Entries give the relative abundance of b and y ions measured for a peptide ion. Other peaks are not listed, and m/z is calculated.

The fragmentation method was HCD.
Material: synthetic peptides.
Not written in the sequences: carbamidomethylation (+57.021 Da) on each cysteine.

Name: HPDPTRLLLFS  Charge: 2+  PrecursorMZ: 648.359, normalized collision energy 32
106.050 20 y1
235.119 380 b2
253.118 110 y2
350.146 120 b3
465.761 70 b8^2
473.790 30 y8^2
522.303 110 b9^2
579.830 110 y10^2
595.838 80 b10^2
930.516 20 b8
946.572 999 y8
1043.600 60 b9
1061.599 260 y9
1158.652 450 y10

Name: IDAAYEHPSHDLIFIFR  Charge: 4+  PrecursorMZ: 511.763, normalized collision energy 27
175.119 86 y1
229.118 345 b2
300.155 49 b3
322.187 160 y2
412.848 62 b11^3
435.271 222 y3
450.542 37 b12^3
558.619 86 y13^3
561.254 197 b10^2
574.317 49 y9^2
582.340 974 y4
605.977 679 y15^3
618.768 567 b11^2
622.843 654 y10^2
644.320 999 y16^3
675.310 370 b12^2
691.372 234 y11^2
695.424 358 y5
755.894 148 y12^2
837.425 308 y13^2
872.944 382 y14^2
923.535 74 y7
1244.679 62 y10

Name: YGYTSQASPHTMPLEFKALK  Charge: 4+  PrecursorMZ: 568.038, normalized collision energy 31
147.113 190 y1
221.092 999 b2
260.197 120 y2
303.702 180 y5^2
331.234 280 y3
368.224 20 y6^2
384.155 160 b3
438.913 30 y11^3
459.329 150 y4
471.264 50 y12^3
473.292 280 y8^2
485.203 70 b4
500.274 40 y13^3
523.953 20 y14^3
538.812 30 y9^2
566.640 40 y15^3
589.336 80 y10^2
595.650 130 y16^3
597.265 60 b11^2
606.397 270 y5
629.333 70 y17^3
657.866 280 y11^2
662.785 40 b12^2
700.294 20 b6
706.392 519 y12^2
735.440 290 y6
749.908 210 y13^2
771.331 20 b7
785.427 569 y14^2
848.524 80 y7
849.456 200 y15^2
892.972 639 y16^2
943.496 420 y17^2
945.577 689 y8
1076.617 150 y9
1177.665 180 y10
1314.724 40 y11
1411.777 80 y12

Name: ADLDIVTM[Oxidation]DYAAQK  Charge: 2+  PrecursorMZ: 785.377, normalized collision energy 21
147.113 150 y1
187.071 60 b2
275.171 170 y2
300.155 130 b3
346.208 260 y3
415.182 729 b4
417.246 220 y4
472.213 10 y8^2
521.747 30 y9^2
528.266 739 b5
578.289 70 y10^2
580.309 90 y5
627.335 430 b6
635.803 60 y11^2
692.345 160 y12^2
695.336 160 y6
728.383 80 b7
749.858 10 y13^2
842.371 220 y7
875.418 40 b8
943.419 999 y8
990.445 30 b9
1042.487 919 y9
1153.508 60 b10
1155.571 180 y10
1224.545 60 b11
1270.598 130 y11
1295.582 50 b12
1423.641 40 b13

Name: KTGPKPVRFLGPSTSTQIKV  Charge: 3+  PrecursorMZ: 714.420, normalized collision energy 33
118.086 59 y1
230.150 59 b2
246.181 999 y2
359.265 88 y3
512.319 118 b5
562.851 59 b10^2
591.361 59 b11^2
675.404 59 y6
683.404 118 b13^2
733.928 147 b14^2
777.444 294 b15^2
815.470 118 y15^2
827.967 500 b16^2
891.997 999 b17^2
928.044 29 y17^2
948.539 382 b18^2
956.554 59 y18^2
1007.078 59 y19^2
1124.694 59 b10
1181.715 29 b11

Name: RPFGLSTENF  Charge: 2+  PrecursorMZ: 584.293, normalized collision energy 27
166.086 410 y1
254.161 130 b2
280.129 420 y2
380.211 40 b7^2
401.230 70 b3
409.172 30 y3
444.732 130 b8^2
458.251 50 b4
501.754 140 b9^2
510.219 20 y4
571.335 450 b5
597.251 20 y5
658.367 320 b6
759.415 370 b7
888.457 999 b8
1002.500 430 b9

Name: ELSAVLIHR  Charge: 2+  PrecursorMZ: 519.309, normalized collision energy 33
175.119 250 y1
243.134 170 b2
269.677 30 y4^2
312.178 190 y2
319.211 80 y5^2
330.166 50 b3
354.729 40 y6^2
398.245 120 y7^2
401.203 40 b4
425.262 420 y3
454.787 40 y8^2
500.271 40 b5
538.346 829 y4
613.356 10 b6
637.414 480 y5
708.452 310 y6
795.484 999 y7
908.568 20 y8

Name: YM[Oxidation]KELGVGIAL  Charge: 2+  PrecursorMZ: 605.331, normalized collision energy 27
132.102 240 y1
203.139 999 y2
311.106 150 b2
316.223 30 y3
373.245 90 y4
419.212 40 b7^2
439.201 40 b3
447.723 290 b8^2
504.265 519 b9^2
529.334 60 y6
539.784 310 b10^2
568.244 70 b4
642.419 40 y7
681.328 150 b5
738.349 80 b6
771.461 10 y8
837.417 310 b7
894.439 669 b8
899.556 240 y9
1007.523 599 b9
1046.591 40 y10
1078.560 120 b10

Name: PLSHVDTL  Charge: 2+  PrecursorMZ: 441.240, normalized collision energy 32
132.102 599 y1
211.144 90 b2
218.121 70 b4^2
233.150 350 y2
267.655 60 b5^2
298.176 50 b3
325.169 999 b6^2
375.693 100 b7^2
435.235 490 b4
447.245 50 y4
534.303 140 b5
584.304 70 y5
649.330 250 b6
671.336 130 y6
750.378 100 b7
784.420 110 y7

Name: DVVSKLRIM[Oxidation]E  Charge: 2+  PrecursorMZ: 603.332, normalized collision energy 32
148.060 20 y1
215.103 809 b2
295.096 70 y2
314.171 160 b3
399.745 30 b7^2
401.203 50 b4
403.234 100 y6^2
408.180 30 y3
446.750 340 y7^2
456.287 30 b8^2
496.284 470 y8^2
529.805 70 b9^2
545.818 110 y9^2
564.281 170 y4
642.382 40 b6
677.365 440 y5
798.483 80 b7
805.460 270 y6
892.492 999 y7
911.567 30 b8
991.560 400 y8

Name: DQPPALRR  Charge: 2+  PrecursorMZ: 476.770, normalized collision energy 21
175.119 20 y1
244.093 50 b2
355.227 260 y6^2
419.256 999 y7^2
612.394 30 y5
709.447 30 y6
778.421 10 b7

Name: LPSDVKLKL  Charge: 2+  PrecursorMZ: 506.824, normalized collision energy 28
132.102 20 y1
211.144 60 b2
260.197 40 y2
373.281 20 y3
401.755 30 y7^2
413.203 20 b4
441.276 120 b8^2
450.282 999 y8^2
501.376 30 y4
512.271 10 b5
600.444 30 y5
640.366 40 b6
715.471 40 y6
753.451 20 b7
802.503 200 y7
881.545 10 b8
899.556 130 y8

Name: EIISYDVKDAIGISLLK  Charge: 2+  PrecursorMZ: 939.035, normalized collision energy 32
147.113 453 y1
243.134 767 b2
260.197 709 y2
356.218 558 b3
373.281 279 y3
443.250 209 b4
460.313 685 y4
573.397 81 y5
630.419 743 y6
636.382 70 y12^2
717.914 244 y13^2
721.340 221 b6
743.503 174 y7
752.898 70 b14^2
761.430 883 y14^2
809.440 81 b15^2
814.540 418 y8
817.972 999 y15^2
820.409 70 b7
929.567 709 y9
1057.662 883 y10
1063.531 244 b9
1134.568 116 b10
1156.730 534 y11
1247.652 232 b11
1271.757 709 y12
1304.673 81 b12
1417.757 93 b13
1434.820 314 y13
1521.852 534 y14